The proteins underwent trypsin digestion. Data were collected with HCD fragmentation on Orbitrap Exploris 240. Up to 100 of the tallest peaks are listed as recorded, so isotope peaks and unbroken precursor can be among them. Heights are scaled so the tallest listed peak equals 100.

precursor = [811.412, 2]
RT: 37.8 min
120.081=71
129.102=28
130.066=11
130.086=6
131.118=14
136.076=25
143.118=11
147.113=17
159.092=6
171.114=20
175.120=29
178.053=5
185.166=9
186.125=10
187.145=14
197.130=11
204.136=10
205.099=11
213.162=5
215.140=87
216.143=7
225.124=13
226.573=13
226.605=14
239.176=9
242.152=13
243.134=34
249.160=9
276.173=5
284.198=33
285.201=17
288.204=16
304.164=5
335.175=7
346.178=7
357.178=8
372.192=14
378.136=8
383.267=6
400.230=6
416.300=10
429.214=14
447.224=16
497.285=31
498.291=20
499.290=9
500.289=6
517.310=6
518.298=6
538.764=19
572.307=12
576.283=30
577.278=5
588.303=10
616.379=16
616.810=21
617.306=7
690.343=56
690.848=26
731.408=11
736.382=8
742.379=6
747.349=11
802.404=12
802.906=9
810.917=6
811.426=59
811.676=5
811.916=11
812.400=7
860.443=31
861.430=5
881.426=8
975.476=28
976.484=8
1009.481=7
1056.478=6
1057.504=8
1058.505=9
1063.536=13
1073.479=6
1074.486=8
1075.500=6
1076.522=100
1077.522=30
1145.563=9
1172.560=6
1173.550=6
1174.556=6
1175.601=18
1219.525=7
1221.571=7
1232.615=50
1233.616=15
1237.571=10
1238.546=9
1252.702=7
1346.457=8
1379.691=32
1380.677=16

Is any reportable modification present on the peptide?
No, there is none to report.

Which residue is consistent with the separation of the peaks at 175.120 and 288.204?
Subtraction gives 113.084, which matches the residue mass of leucine or isoleucine (L/I) (113.084).

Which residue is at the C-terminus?
R, that is, arginine.

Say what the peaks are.
120.081 -> F immonium | 175.120 -> y1 | 205.099 -> internal FG | 215.140 -> a2 | 216.143 -> a2 13C | 225.124 -> b2-18 | 243.134 -> b2 | 288.204 -> y2 | 304.164 -> internal FGV | 372.192 -> b3-18 | 416.300 -> y3 | 429.214 -> b4-18 | 447.224 -> b4 | 538.764 -> y9^2 | 588.303 -> y10^2 | 616.379 -> y5 | 616.810 -> y11^2 | 690.343 -> y12^2 | 690.848 -> y12^2 13C | 731.408 -> y6 | 802.404 -> prec-18^2 | 802.906 -> prec-18^2 13C | 860.443 -> y7 | 975.476 -> y8 | 976.484 -> y8 13C | 1058.505 -> y9-18 | 1076.522 -> y9 | 1077.522 -> y9 13C | 1175.601 -> y10 | 1232.615 -> y11 | 1233.616 -> y11 13C | 1379.691 -> y12

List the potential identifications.
EIFGVTDEDAEKLR (confidence 0.99)

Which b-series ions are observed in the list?
b2 and b4.

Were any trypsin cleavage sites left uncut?
The count is 1, after K12.

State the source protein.
Ribosomal RNA small subunit methyltransferase J (MAH20.10, Q93VT6), residues 290 to 303 (other genes whose proteins hold it: 2).